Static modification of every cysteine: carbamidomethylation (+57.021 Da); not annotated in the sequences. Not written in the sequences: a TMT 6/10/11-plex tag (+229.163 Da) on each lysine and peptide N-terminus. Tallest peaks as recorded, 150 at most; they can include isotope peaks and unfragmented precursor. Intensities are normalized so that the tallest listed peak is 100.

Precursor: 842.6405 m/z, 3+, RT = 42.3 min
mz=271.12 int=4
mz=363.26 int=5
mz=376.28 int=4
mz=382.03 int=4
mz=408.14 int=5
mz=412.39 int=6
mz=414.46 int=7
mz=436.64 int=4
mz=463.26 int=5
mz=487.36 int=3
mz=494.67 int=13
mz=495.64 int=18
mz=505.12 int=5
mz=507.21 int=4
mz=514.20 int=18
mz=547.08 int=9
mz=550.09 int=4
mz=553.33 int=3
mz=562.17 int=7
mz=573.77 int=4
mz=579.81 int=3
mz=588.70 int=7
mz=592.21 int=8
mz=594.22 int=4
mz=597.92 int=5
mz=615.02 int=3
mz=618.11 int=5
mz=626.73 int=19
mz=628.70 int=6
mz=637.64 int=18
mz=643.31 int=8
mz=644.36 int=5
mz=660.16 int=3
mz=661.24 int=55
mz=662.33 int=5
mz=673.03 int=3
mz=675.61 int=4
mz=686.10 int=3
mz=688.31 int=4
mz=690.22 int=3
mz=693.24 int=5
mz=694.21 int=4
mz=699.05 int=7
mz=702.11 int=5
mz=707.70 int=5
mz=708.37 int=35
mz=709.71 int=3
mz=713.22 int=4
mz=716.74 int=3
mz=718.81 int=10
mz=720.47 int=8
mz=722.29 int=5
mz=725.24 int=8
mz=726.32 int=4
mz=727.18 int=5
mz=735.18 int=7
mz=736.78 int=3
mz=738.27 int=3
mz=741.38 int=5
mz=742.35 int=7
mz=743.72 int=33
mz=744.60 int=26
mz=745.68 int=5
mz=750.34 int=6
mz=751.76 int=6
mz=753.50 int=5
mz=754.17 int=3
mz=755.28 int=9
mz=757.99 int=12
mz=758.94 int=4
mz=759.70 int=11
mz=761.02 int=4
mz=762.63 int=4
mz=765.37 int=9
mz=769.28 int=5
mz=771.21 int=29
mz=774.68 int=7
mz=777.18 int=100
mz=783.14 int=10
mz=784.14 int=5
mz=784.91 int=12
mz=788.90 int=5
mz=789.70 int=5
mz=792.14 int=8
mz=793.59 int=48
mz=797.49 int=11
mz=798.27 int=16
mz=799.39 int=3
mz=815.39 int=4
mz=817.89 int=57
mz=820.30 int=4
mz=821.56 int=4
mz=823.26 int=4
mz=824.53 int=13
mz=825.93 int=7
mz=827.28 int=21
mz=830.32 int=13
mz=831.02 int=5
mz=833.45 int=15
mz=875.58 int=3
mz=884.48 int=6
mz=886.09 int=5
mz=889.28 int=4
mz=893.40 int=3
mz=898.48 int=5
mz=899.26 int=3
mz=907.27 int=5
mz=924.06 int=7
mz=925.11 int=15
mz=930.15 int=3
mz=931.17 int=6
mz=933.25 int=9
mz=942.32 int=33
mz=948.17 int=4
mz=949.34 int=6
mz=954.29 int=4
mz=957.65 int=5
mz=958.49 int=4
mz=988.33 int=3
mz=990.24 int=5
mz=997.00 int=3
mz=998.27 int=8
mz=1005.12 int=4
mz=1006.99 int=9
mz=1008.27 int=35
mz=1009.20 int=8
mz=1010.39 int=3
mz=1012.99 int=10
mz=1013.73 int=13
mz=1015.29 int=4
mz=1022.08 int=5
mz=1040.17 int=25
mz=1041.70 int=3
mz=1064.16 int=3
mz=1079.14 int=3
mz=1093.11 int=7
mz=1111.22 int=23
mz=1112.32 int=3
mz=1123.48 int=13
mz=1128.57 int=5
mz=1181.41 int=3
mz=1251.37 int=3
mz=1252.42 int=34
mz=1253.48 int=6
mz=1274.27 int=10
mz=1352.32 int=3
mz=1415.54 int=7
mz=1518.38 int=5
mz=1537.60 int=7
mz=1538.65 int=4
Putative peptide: EGMNPSYDEYADS[+79.9663]DEDQHD (0.99)
Molecular formula: C97[13C]4H142N24[15N]O47PS
Calculated monoisotopic mass: 2524.9053 Da
Precursor mass error: -2.2 ppm
Matched intensity: 35%
Bonds covered: 9 of 18
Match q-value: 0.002
Source protein: FACT complex subunit SSRP1 (SSRP1, Q08945)
Neutral mass: 2524.900 Da
Peak identities: 661.24 [b4], 1008.27 [b7], 708.37 [b10^2], 1252.42 [b9], 743.72 [b11^2], 942.32 [b14^2], 1040.17 [y8], 1111.22 [y9], 827.28 [b6-H2O or y7-H3PO4], 626.73 [b9^2], 514.20 [y4], 637.64 [y10^2], 925.11 [y7], 1123.48 [b8], 759.70 [y12^2], 1274.27 [y10], 1006.99 [b15^2 or y17-H3PO4^2], 547.08 [b3 or y9-H2O^2], 933.25 [y15^2 or b14-H2O^2], 792.14 [y13-H3PO4^2 or b12-H2O^2], 1009.20 [b7 isotope], 998.27 [b15-H2O^2 or b15-NH3^2], 643.31 [b4-H2O or y5], 1415.54 [b10], 1253.48 [b9 isotope], 702.11 [y11^2], 1518.38 [y12], 662.33 [b4 isotope], 1112.32 [y9 isotope]

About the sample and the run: The origin of the sample is Homo sapiens. Conditions of this sample: strain: HEK293T; material: cells; extract: phosphopeptide enrichment (Fe-NTA); fraction: 1. enzyme=trypsin. The mass spectrometer used was Orbitrap Fusion Lumos, with CID as the fragmentation method. Fragments were measured at unit resolution, so match them within 0.5 m/z.